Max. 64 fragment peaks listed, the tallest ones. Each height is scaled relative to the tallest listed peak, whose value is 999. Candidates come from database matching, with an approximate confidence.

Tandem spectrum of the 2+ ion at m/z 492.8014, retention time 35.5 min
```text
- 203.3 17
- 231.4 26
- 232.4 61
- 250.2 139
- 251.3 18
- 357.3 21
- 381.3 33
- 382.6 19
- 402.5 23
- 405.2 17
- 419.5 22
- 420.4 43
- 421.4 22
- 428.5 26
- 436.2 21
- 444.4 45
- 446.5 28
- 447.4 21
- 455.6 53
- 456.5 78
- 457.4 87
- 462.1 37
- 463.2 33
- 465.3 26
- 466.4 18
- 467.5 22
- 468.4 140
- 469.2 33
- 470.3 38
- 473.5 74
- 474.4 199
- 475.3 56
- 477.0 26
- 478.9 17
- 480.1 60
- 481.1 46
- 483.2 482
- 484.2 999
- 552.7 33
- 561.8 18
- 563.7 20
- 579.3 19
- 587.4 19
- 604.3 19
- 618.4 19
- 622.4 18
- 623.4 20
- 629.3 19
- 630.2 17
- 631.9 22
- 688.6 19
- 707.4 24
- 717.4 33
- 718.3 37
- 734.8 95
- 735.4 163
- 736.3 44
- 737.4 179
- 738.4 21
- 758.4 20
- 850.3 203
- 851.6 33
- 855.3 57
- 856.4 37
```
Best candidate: K[Label:13C(6)]INELMPK[Label:13C(6)]
Estimated confidence: 99%
Mods: a heavy SILAC label on K1 and a heavy SILAC label on K8; Molecular formula: C31[13C]12H77N11O12S; Theoretical neutral mass: 983.5876 Da; Mass error: +0.6 ppm; Share of listed intensity explained: 49%; Bond coverage: 5 of 7; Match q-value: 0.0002; Protein match: Mesencephalic astrocyte-derived neurotrophic factor (Manf, Q9CXI5); Taxon: Mus musculus; Neutral mass: 983.588 Da; Order not fixed by the main ion series: E4-L5, P7-K8
Interpreted peaks: {"484.2": "parent-H2O++", "850.3": "y7", "474.4": "b4-NH3", "737.4": "y6", "735.4": "b6", "250.2": "y2", "475.3": "b4-NH3 M+1", "736.3": "b6 M+1", "718.3": "b6-NH3", "381.3": "y3", "717.4": "b6-H2O", "738.4": "y6 M+1", "623.4": "y5"}

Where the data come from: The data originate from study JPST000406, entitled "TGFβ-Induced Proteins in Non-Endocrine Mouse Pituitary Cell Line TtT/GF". The sample material stems from Mus musculus. Experimental condition: strain: TtT/GF; material: cultured cells; silac mix: vehicle (light) and TGFβ (heavy); fraction: fraction 22. Protein digestion was performed with trypsin. The mass spectrometer used for acquisition was LTQ Orbitrap. MS2 resolution: low (0.5 m/z tolerance).